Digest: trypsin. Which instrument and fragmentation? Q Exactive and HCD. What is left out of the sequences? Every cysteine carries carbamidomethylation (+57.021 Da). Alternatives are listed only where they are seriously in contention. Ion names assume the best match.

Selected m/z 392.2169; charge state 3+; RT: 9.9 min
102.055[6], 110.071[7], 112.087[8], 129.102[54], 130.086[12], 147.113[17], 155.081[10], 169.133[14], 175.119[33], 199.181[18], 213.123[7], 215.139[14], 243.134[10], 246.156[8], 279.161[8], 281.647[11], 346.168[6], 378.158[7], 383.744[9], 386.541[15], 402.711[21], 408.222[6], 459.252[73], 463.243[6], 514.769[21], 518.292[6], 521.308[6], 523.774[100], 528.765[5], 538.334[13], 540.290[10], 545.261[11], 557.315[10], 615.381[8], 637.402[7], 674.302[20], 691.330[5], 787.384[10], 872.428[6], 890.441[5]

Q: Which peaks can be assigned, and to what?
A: 175.119 y1 +R; 281.647 y4^2+ +CAR; 691.330 y5 +E; 346.168 y5^2+; 402.711 y6^2+ +I; 459.252 y7^2+ +L; 523.774 y8^2+ +E; 545.261 y4-17; 674.302 y5-17; 787.384 y6-17; 514.769 y8-18^2+; 386.541 p-17^3+; 215.139 int(EL-28); 243.134 int(EL); 102.055 imm(E); 112.087 imm(R-17)

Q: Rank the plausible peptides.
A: KELIECARR (99%)

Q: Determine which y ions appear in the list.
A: y1, y4, y5, y6, y7 and y8.